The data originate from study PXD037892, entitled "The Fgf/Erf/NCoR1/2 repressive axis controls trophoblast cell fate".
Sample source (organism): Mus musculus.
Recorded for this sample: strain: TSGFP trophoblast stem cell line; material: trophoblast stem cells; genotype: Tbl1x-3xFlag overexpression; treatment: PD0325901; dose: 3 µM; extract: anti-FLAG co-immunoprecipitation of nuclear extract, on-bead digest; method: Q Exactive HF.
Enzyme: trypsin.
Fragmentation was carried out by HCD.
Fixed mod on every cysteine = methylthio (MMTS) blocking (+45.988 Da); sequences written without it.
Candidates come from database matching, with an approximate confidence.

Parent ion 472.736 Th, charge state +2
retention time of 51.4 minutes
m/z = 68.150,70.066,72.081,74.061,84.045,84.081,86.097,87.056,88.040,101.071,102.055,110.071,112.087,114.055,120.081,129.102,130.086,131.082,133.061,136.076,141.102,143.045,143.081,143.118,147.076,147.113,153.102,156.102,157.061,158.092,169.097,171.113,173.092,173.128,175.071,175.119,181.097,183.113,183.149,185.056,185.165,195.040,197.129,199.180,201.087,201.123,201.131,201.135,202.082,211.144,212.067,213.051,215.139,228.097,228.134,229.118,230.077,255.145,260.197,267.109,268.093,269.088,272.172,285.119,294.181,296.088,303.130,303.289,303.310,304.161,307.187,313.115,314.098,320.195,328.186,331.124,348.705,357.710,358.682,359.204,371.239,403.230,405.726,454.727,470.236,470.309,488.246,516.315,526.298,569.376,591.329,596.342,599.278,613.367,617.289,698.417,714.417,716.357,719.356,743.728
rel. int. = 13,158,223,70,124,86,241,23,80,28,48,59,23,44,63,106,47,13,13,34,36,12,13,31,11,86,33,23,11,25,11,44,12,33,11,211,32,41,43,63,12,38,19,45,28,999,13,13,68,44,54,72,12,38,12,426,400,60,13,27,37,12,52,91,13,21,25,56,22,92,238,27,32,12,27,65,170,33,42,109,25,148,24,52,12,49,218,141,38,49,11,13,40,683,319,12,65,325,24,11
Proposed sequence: DIVEESPR - very strong
Mods: none; Monoisotopic mass: 943.4611 Da; Backbone bonds with an ion: 6 of 7; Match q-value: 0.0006; Protein match: Guanine nucleotide-binding protein-like 3 (Gnl3, Q8CI11); Species: Mus musculus; Measured neutral mass: 943.457 Da
Annotation:
201.123	a2
229.118	b2
716.357	y6
617.289	y5
86.097	immonium L/I
72.081	immonium V
488.246	y4
175.119	y1
70.066	immonium P
84.045	immonium E-H2O
359.204	y3
88.040	a1
255.145	y2-NH3
272.172	y2
102.055	immonium E
358.682	y6(2+)
599.278	y5-H2O
328.186	b3
158.092	y1-NH3
112.087	immonium R-NH3
470.236	y4-H2O
Further peaks fit a co-eluting peptide: DNTPLVER, charge 2, m/z 472.24; its peaks: b2 230.077, y2 304.161, b3 331.124, y3 403.230, y4 516.315, y5 613.367, y6 714.417